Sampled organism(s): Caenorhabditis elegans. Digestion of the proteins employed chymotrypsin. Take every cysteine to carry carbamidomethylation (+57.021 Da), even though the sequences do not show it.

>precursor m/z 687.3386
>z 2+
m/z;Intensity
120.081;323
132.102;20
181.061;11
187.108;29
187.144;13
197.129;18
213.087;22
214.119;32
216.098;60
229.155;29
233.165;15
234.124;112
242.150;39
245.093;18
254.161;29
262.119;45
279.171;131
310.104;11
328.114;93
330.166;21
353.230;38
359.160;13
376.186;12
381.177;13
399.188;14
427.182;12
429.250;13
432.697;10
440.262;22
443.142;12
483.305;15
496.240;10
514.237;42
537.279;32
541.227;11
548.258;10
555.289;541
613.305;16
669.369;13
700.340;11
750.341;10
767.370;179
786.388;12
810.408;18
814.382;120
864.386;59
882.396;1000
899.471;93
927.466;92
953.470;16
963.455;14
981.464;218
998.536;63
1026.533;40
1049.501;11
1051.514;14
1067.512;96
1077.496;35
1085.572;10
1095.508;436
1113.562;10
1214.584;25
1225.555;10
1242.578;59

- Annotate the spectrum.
  immonium F = 120.081; y1 = 132.102; VS internal = 187.108; PV internal = 197.129; DP internal = 213.087; VN internal = 214.119; NF-28 internal = 234.124; b2 = 254.161; NF internal = 262.119; y2 = 279.171; DPD internal = 328.114; b3 = 353.230; y3-17 = 376.186; PVSD internal = 399.188; PDDV internal = 427.182; b8-18(2+) = 432.697; b4 = 440.262; DPDD internal = 443.142; PVSDP internal = 496.240; b5-18 = 537.279; PDDVN internal = 541.227; b10(2+) = 548.258; b5 = 555.289; b7-17 = 750.341; b7 = 767.370; b8-18 = 864.386; b8 = 882.396; a9 = 953.470; b9-18 = 963.455; b9 = 981.464; a10 = 1067.512; b10-18 = 1077.496; b10 = 1095.508; a11 = 1214.584; b11-17 = 1225.555; b11 = 1242.578

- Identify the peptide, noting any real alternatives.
  RPVSDPDDVNFL [0.99]

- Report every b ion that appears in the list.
  b2, b3, b4, b5, b7, b8, b9, b10 and b11.

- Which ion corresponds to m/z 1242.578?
  m/z 1242.578 is due to b11, that is, the first 11 residues (RPVSDPDDVNF), charge 1+.